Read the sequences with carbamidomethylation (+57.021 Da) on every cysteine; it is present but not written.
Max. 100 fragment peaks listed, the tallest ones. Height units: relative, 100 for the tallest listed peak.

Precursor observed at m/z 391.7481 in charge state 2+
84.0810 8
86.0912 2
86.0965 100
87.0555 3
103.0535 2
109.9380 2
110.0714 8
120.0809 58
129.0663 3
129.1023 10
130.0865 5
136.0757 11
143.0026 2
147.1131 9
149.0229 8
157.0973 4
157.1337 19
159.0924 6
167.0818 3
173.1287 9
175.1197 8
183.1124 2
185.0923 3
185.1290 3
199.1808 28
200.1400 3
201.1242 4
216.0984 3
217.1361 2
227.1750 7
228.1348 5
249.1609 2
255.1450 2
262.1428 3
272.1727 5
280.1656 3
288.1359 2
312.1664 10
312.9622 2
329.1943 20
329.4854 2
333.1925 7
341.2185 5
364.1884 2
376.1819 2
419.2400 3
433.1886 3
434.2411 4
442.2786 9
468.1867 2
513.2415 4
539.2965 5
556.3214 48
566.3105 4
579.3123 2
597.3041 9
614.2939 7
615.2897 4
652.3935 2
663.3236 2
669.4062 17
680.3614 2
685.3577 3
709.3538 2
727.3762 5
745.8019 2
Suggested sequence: ILNIPGR
Match confidence: probable, 95%
Calculated monoisotopic mass: 781.4810 Da
Intensity explained: 49%
Backbone bonds with an ion: 5 of 6
Precursor neutral mass: 781.482 Da
Peak labels:
imm L/I	86.10
imm N	87.06
y1	175.12
a2	199.18
internal LN-CO	200.14
b2	227.18
internal LN	228.13
y3-NH3	312.17
y3	329.19
b3	341.22
y4	442.28
y5-NH3	539.30
y5	556.32
y6	669.41
Further peaks fit a co-eluting peptide: FPSLITHNDK (3+), giving y1 147.11, y2 262.14, y3 376.18, y4 513.24, y5 614.29, y6 727.38

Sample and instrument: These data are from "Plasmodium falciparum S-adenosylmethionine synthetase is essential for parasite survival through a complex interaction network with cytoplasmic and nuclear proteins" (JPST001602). Sample details: organism: Plasmodium falciparum; strain: NF54; extract: streptavidin pull-down of biotinylated proteins; method: nanoLC-MS/MS Orbitrap Exploris 480 DDA positive mode. Cleavage enzyme: trypsin. Fragmentation by HCD.